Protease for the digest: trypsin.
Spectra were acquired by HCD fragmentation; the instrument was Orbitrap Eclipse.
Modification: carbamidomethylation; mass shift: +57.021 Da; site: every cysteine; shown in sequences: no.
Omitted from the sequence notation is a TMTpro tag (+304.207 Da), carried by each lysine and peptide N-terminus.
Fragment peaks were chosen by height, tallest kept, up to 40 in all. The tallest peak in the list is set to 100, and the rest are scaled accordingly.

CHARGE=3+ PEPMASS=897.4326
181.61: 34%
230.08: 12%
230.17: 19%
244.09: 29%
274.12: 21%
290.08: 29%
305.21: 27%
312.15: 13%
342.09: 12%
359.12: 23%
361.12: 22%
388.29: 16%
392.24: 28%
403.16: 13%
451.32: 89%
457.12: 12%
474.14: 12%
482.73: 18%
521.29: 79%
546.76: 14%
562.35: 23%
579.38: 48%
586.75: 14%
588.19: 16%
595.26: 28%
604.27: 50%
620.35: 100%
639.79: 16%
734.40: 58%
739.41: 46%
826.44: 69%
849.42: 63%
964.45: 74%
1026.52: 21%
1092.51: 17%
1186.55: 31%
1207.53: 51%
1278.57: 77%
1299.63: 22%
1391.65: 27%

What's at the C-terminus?
Residue: lysine (K).

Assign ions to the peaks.
451.32: y1, 579.38: y2, 739.41: y3, 826.44: y4, 1026.52: y6, 1186.55: y7, 1299.63: y8, 392.24: b1, 521.29: b2, 620.35: b3, 734.40: b4, 849.42: b5, 964.45: b6, 1092.51: b7, 1207.53: b8, 1278.57: b9, 1391.65: b10, 562.35: y2-NH3, 230.08: internal-ND, 244.09: internal-DQ, 274.12: internal-LC, 290.08: internal-CE, 359.12: internal-DDQ, 361.12: internal-CEA, 403.16: internal-LCE, 474.14: internal-DDQD, 305.21: intact tag

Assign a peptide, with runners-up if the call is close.
SEVNDDQDAILCEASCQK
Confidence: firm

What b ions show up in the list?
b1, b2, b3, b4, b5, b6, b7, b8, b9 and b10.

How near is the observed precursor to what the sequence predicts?
Computed m/z 897.4346, giving -2.3 ppm error.

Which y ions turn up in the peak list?
y1, y2, y3, y4, y6, y7 and y8.

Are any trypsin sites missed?
No.